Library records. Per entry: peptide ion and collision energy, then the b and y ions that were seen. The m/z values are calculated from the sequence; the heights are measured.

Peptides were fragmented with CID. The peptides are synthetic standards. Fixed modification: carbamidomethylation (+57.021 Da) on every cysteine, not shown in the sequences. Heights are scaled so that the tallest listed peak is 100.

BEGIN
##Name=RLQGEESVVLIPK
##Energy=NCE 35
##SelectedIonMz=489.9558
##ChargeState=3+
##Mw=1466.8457
[147.11,2] [y1]
[228.14,1] [b4^2+]
[235.67,1] [y4^2+]
[244.17,29] [y2]
[270.19,3] [b2]
[285.20,8] [y5^2+]
[292.66,3] [b5^2+]
[334.74,7] [y6^2+]
[357.18,47] [b6^2+]
[357.25,47] [y3]
[378.25,13] [y7^2+]
[398.25,10] [b3]
[400.70,19] [b7^2+]
[442.78,10] [y8^2+]
[450.23,33] [b8^2+]
[455.27,3] [b4]
[470.33,40] [y4]
[499.77,19] [b9^2+]
[507.30,1] [y9^2+]
[535.81,2] [y10^2+]
[556.31,60] [b10^2+]
[569.40,100] [y5]
[584.32,11] [b5]
[599.84,1] [y11^2+]
[612.85,54] [b11^2+]
[656.38,1] [y12^2+]
[661.38,3] [b12^2+]
[668.47,11] [y6]
[713.36,9] [b6]
[755.50,11] [y7]
[800.39,11] [b7]
[884.55,2] [y8]
[899.46,9] [b8]
[998.53,3] [b9]
[1111.61,1] [b10]
END

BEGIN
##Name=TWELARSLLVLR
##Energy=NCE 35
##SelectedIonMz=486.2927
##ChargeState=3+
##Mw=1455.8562
[175.12,1] [y1]
[250.68,1] [y4^2+]
[288.13,26] [b2]
[288.20,26] [y2]
[307.22,1] [y5^2+]
[350.74,1] [y6^2+]
[379.20,3] [b6^2+]
[387.27,7] [y3]
[417.18,4] [b3]
[422.72,2] [b7^2+]
[428.79,3] [y7^2+]
[464.31,7] [y8^2+]
[479.26,3] [b8^2+]
[500.36,14] [y4]
[520.85,15] [y9^2+]
[530.26,1] [b4]
[535.80,3] [b9^2+]
[585.34,100] [b10^2+]
[585.37,100] [y10^2+]
[601.30,3] [b5]
[613.44,1] [y5]
[678.41,7] [y11^2+]
[700.47,3] [y6]
[757.40,1] [b6]
[844.43,1] [b7]
[856.57,1] [y7]
[927.61,1] [y8]
[957.52,1] [b8]
[1070.60,1] [b9]
[1169.67,1] [b10]
[1169.74,1] [y10]
END

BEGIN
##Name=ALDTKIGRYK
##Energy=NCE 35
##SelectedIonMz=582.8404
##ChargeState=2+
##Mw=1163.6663
[185.13,7] [b2]
[265.15,1] [b5^2+]
[300.16,11] [b3]
[310.18,6] [y2]
[318.70,1] [y5^2+]
[350.21,1] [b7^2+]
[382.74,11] [y6^2+]
[401.20,22] [b4]
[428.26,7] [b8^2+]
[433.27,75] [y7^2+]
[466.28,5] [y3]
[490.78,42] [y8^2+]
[509.79,17] [b9^2+]
[523.30,70] [y4]
[529.30,11] [b5]
[547.32,14] [y9^2+]
[636.38,100] [y5]
[642.38,23] [b6]
[699.40,2] [b7]
[764.48,26] [y6]
[855.50,10] [b8]
[865.53,19] [y7]
[980.55,15] [y8]
[1018.57,9] [b9]
[1093.64,1] [y9]
END

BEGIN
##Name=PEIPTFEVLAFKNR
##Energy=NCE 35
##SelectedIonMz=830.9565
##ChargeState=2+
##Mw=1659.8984
[289.16,3] [y2]
[340.19,13] [b3]
[417.26,6] [y3]
[424.26,1] [y7^2+]
[437.24,1] [b4]
[538.29,1] [b5]
[562.32,3] [y9^2+]
[564.33,14] [y4]
[612.84,3] [y10^2+]
[635.36,20] [y5]
[661.37,100] [y11^2+]
[685.36,3] [b6]
[686.88,1] [b12^2+]
[717.91,64] [y12^2+]
[743.90,1] [b13^2+]
[748.45,19] [y6]
[782.43,4] [y13^2+]
[814.40,5] [b7]
[847.51,14] [y7]
[913.47,4] [b8]
[976.56,19] [y8]
[1026.55,4] [b9]
[1097.59,3] [b10]
[1123.63,9] [y9]
[1224.67,7] [y10]
[1244.66,2] [b11]
[1321.73,87] [y11]
[1372.75,1] [b12]
[1434.81,3] [y12]
[1486.79,1] [b13]
[1563.85,1] [y13]
END

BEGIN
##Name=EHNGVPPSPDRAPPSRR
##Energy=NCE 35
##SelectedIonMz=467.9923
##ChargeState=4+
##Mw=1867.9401
[140.09,1] [y3^3+]
[166.11,1] [y2^2+]
[172.44,1] [y4^3+]
[175.12,1] [y1]
[204.79,1] [y5^3+]
[228.47,1] [y6^3+]
[258.16,1] [y4^2+]
[267.11,3] [b2]
[269.12,1] [b5^2+]
[280.50,3] [y7^3+]
[306.68,1] [y5^2+]
[317.65,1] [b6^2+]
[318.85,1] [y8^3+]
[331.22,1] [y2]
[342.20,1] [y6^2+]
[351.20,1] [y9^3+]
[366.18,1] [b7^2+]
[380.21,1] [y10^3+]
[381.15,1] [b3]
[396.19,1] [b11^3+]
[409.69,1] [b8^2+]
[412.56,2] [y11^3+]
[418.25,1] [y3]
[420.25,4] [y7^2+]
[438.17,1] [b4]
[444.91,100] [y12^3+]
[452.22,1] [b13^3+]
[458.22,1] [b9^2+]
[477.77,2] [y8^2+]
[477.93,2] [y13^3+]
[484.57,1] [b14^3+]
[496.94,6] [y14^3+]
[515.30,1] [y4]
[526.29,3] [y9^2+]
[537.24,3] [b5]
[565.62,1] [b16^3+]
[569.81,2] [y10^2+]
[580.64,1] [y16^3+]
[612.36,1] [y5]
[618.33,6] [y11^2+]
[629.30,1] [b12^2+]
[634.29,1] [b6]
[666.86,13] [y12^2+]
[683.39,1] [y6]
[716.39,1] [y13^2+]
[731.35,1] [b7]
[818.38,1] [b8]
[839.50,1] [y7]
[915.43,1] [b9]
[1030.46,1] [b10]
END

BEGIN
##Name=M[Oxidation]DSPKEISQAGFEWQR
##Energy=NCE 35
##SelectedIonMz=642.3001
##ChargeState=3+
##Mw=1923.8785
[245.13,3] [y3^2+]
[263.07,11] [b2]
[288.13,1] [b5^2+]
[303.18,11] [y2]
[350.10,10] [b3]
[383.19,11] [y5^2+]
[409.19,4] [b7^2+]
[411.70,7] [y6^2+]
[447.15,21] [b4]
[447.22,21] [y7^2+]
[489.26,31] [y3]
[511.25,14] [y8^2+]
[516.74,29] [b9^2+]
[552.26,81] [b10^2+]
[554.76,10] [y9^2+]
[575.25,6] [b5]
[580.77,25] [b11^2+]
[618.30,49] [y4]
[654.30,20] [b12^2+]
[704.29,5] [b6]
[718.82,28] [b13^2+]
[739.87,5] [y12^2+]
[765.37,42] [y5]
[788.40,20] [y13^2+]
[811.86,22] [b14^2+]
[817.38,15] [b7]
[822.39,100] [y6]
[831.92,27] [y14^2+]
[875.89,25] [b15^2+]
[889.43,6] [y15^2+]
[893.43,40] [y7]
[904.41,12] [b8]
[1021.48,6] [y8]
[1032.47,16] [b9]
[1103.50,5] [b10]
[1108.52,1] [y9]
[1160.53,6] [b11]
[1221.60,1] [y10]
[1307.59,1] [b12]
[1436.64,1] [b13]
END

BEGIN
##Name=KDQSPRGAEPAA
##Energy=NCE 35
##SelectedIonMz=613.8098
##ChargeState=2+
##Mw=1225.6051
[244.13,4] [b2]
[258.14,3] [y3]
[372.19,1] [b3]
[385.20,2] [b7^2+]
[387.19,12] [y4]
[428.22,2] [y9^2+]
[458.22,2] [y5]
[459.22,1] [b4]
[485.24,7] [b9^2+]
[492.25,2] [y10^2+]
[515.25,4] [y6]
[533.77,10] [b10^2+]
[549.76,3] [y11^2+]
[556.27,10] [b5]
[569.29,100] [b11^2+]
[671.35,3] [y7]
[712.37,5] [b6]
[768.40,3] [y8]
[769.40,2] [b7]
[840.43,4] [b8]
[855.43,6] [y9]
[969.47,5] [b9]
[983.49,12] [y10]
[1066.53,1] [b10]
[1098.52,3] [y11]
[1137.56,1] [b11]
END

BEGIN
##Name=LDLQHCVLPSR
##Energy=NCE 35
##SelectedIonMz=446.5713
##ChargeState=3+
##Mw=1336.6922
[175.12,2] [y1]
[180.11,5] [y3^2+]
[229.12,16] [b2]
[236.65,2] [y4^2+]
[262.15,3] [y2]
[286.18,1] [y5^2+]
[304.16,1] [b5^2+]
[342.20,4] [b3]
[359.20,100] [y3]
[366.20,5] [y6^2+]
[384.18,3] [b6^2+]
[433.71,27] [b7^2+]
[434.73,31] [y7^2+]
[470.26,2] [b4]
[472.29,25] [y4]
[490.26,53] [b8^2+]
[498.76,13] [y8^2+]
[538.78,3] [b9^2+]
[555.30,84] [y9^2+]
[571.36,3] [y5]
[582.30,1] [b10^2+]
[607.32,2] [b5]
[612.81,76] [y10^2+]
[731.39,2] [y6]
[767.35,1] [b6]
[866.42,16] [b7]
[868.45,2] [y7]
[979.50,2] [b8]
END

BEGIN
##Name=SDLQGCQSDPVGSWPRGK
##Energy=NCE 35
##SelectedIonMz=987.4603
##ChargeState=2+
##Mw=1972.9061
[316.15,2] [b3]
[360.24,1] [y3]
[444.21,1] [b4]
[457.29,23] [y4]
[492.27,1] [y9^2+]
[501.23,1] [b5]
[593.30,1] [y11^2+]
[643.37,19] [y5]
[661.26,8] [b6]
[730.40,12] [y6]
[737.35,6] [y13^2+]
[765.86,9] [y14^2+]
[787.42,40] [y7]
[789.32,33] [b7]
[876.35,4] [b8]
[886.43,100] [y16^2+]
[886.49,100] [y8]
[943.94,9] [y17^2+]
[983.54,18] [y9]
[991.38,2] [b9]
[1088.43,1] [b10]
[1098.57,11] [y10]
[1185.60,13] [y11]
[1187.50,13] [b11]
[1244.52,5] [b12]
[1313.66,6] [y12]
[1331.55,7] [b13]
[1473.69,3] [y13]
[1517.63,13] [b14]
[1530.71,9] [y14]
[1658.77,1] [y15]
[1771.85,1] [y16]
[1827.81,2] [b17]
END

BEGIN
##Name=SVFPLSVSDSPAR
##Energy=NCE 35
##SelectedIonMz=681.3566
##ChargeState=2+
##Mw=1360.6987
[246.16,1] [y2]
[334.18,8] [b3]
[343.21,3] [y3]
[366.19,1] [y7^2+]
[430.24,6] [y4]
[431.23,2] [b4]
[466.25,1] [y9^2+]
[514.77,59] [y10^2+]
[544.31,3] [b5]
[545.27,6] [y5]
[588.31,100] [y11^2+]
[631.34,4] [b6]
[632.30,17] [y6]
[730.41,6] [b7]
[731.37,9] [y7]
[817.45,2] [b8]
[818.40,12] [y8]
[931.48,3] [y9]
[932.47,4] [b9]
[1019.50,3] [b10]
[1028.54,50] [y10]
[1116.56,1] [b11]
[1175.61,7] [y11]
[1187.59,1] [b12]
END

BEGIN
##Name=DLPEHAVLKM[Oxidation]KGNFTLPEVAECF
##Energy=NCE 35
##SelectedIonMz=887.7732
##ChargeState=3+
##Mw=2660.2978
[326.12,32] [y2]
[326.17,32] [b3]
[332.16,1] [b6^2+]
[381.69,1] [b7^2+]
[438.23,2] [b8^2+]
[455.16,8] [y3]
[455.21,8] [b4]
[502.28,1] [b9^2+]
[526.20,19] [y4]
[592.27,4] [b5]
[625.27,8] [y5]
[639.85,3] [b11^2+]
[663.31,6] [b6]
[668.36,3] [b12^2+]
[725.38,5] [b13^2+]
[754.31,2] [y6]
[762.38,16] [b7]
[851.36,100] [y7]
[875.46,13] [b8]
[893.93,1] [y15^2+]
[950.47,2] [y16^2+]
[964.44,12] [y8]
[1000.01,2] [y17^2+]
[1003.56,5] [b9]
[1035.52,6] [y18^2+]
[1065.49,4] [y9]
[1150.59,3] [b10]
[1168.57,2] [y20^2+]
[1168.60,2] [b21^2+]
[1212.56,2] [y10]
[1217.10,26] [y21^2+]
[1273.64,1] [y22^2+]
[1278.69,1] [b11]
[1326.60,1] [y11]
[1335.71,1] [b12]
[1383.62,1] [y12]
[1449.75,1] [b13]
[1511.72,1] [y13]
[1596.82,1] [b14]
[1658.76,1] [y14]
[1697.87,1] [b15]
[1786.85,1] [y15]
[1810.95,1] [b16]
[1899.93,1] [y16]
[1908.00,1] [b17]
END

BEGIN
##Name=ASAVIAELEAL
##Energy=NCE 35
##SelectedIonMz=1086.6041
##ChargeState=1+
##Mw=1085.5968
[329.18,1] [b4]
[442.27,1] [b5]
[445.27,1] [y4]
[513.30,2] [b6]
[574.31,1] [y5]
[642.35,9] [b7]
[645.35,2] [y6]
[755.43,20] [b8]
[758.43,2] [y7]
[857.50,1] [y8]
[884.47,48] [b9]
[928.53,1] [y9]
[955.51,100] [b10]
[1015.57,1] [y10]
END